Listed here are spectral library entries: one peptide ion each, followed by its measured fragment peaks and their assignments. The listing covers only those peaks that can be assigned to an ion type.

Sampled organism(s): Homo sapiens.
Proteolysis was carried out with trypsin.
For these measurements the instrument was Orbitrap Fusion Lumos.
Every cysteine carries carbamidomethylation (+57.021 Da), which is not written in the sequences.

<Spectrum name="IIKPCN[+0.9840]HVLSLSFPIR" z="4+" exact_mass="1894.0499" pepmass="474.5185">
<productMz>173.127 175.118 183.148 185.165 193.131 199.180 201.123 211.144 213.159 227.174 242.186 288.203 368.229 385.256 432.724 482.256 510.180 532.324 538.804 573.313 582.317 619.357 673.370 673.859 722.325 770.900 819.480 864.435</productMz>
<rel>36 341 75 53 225 192 37 41 28 65 58 160 92 1000 135 61 42 154 56 122 49 172 50 36 46 33 39 31</rel>
<assignment>"int(LS-CO)" "y1" "int(PI-CO)" "int(VL-CO)" "y3²⁺" "a2" "int(LS)" "int(PI)" "int(VL)" "b2" "int(IK)" "y2" "y3-NH3" "y3" "b7²⁺" "b8²⁺" "int(PCN[+0.9840]H)" "y4" "b9²⁺" "b10-H2O²⁺" "b10²⁺" "y5" "b12-H2O²⁺" "b12-NH3²⁺" "int(PCN[+0.9840]HVL)" "y13²⁺" "y7" "b7"</assignment>
</Spectrum>
ID confidence: 0.95

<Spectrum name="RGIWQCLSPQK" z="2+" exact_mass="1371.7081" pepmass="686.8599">
<productMz>129.101 130.085 147.112 198.122 226.117 257.159 258.144 275.171 321.180 354.213 355.199 372.223 401.195 442.230 459.256 501.254 513.293 641.353 677.856 678.350 732.373 801.383 886.471 914.467 973.504 983.487 1001.500 1198.615 1226.614</productMz>
<rel>174 112 183 51 278 43 100 80 38 50 48 657 41 95 142 56 66 155 93 277 57 148 207 234 333 169 1000 94 215</rel>
<assignment>"y1-H2O" "y1-NH3" "y1" "int(PQ-CO)" "int(PQ)" "y2-H2O" "y2-NH3" "y2" "b5²⁺" "y3-H2O" "y3-NH3" "y3" "b6²⁺" "y4-NH3" "y4" "b8²⁺" "b4" "b5" "precursor-H2O²⁺" "precursor-NH3²⁺" "y6" "b6" "a7" "b7" "a8" "b8-H2O" "b8" "y10-H2O" "b10"</assignment>
</Spectrum>
ID confidence: 0.99

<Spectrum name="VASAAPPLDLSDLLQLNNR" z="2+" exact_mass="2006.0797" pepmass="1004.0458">
<productMz>159.076 171.112 175.118 212.102 230.113 240.134 242.149 258.144 266.150 289.161 301.150 301.187 308.197 311.171 326.170 329.181 337.186 372.224 382.210 400.218 403.204 423.224 497.267 516.288 536.307 623.339 644.348 755.914 757.430 795.436 795.936 804.440 870.516 985.541 1072.573 1185.658 1300.686 1413.772 1493.781 1510.821 1589.859 1590.853 1607.874 1678.908</productMz>
<rel>18 34 19 92 81 40 36 25 13 22 185 36 37 111 40 92 20 59 38 62 46 110 14 59 31 18 63 57 51 24 41 1000 143 51 131 162 114 46 18 226 35 58 683 44</rel>
<assignment>"int(AS)" "b2" "y1" "int(ASA-H2O)" "int(ASA)" "b3-H2O" "int(LQ)" "b3" "int(APP)" "y2" "int(ASAA)" "a4" "int(PPL)" "b4-H2O" "int(PLD)" "b4" "int(AAPP)" "a5" "b5-H2O" "b5" "y3" "int(PPLD)" "b6" "y4" "int(PPLDL)" "int(PPLDLS)" "y5" "y13²⁺" "y6" "y14-H2O²⁺" "y14-H2O²⁺ M+1" "y14²⁺" "y7" "y8" "y9" "y10" "y11" "y12" "y13-NH3" "y13" "y14-H2O" "y14-NH3" "y14" "y15"</assignment>
</Spectrum>
ID confidence: 0.99

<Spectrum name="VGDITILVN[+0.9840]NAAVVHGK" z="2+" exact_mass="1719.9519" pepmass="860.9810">
<productMz>147.113 187.143 204.134 215.139 227.175 237.133 272.124 341.193 357.213 385.208 387.188 440.260 468.247 486.258 539.333 581.333 681.405 795.448 910.475 1009.544 1122.629 1235.708 1336.754</productMz>
<rel>87 94 127 161 120 128 691 563 226 163 130 413 459 189 104 253 140 389 1000 836 920 262 306</rel>
<assignment>"y1" "int(IT-CO)" "y2" "int(IT)" "int(IL)" "int(VH)" "b3" "y3" "a4" "b4" "int(GDIT)" "y4" "b5-H2O" "b5" "y5" "b6-H2O" "y7" "y8" "y9" "y10" "y11" "y12" "y13"</assignment>
</Spectrum>
ID confidence: 0.98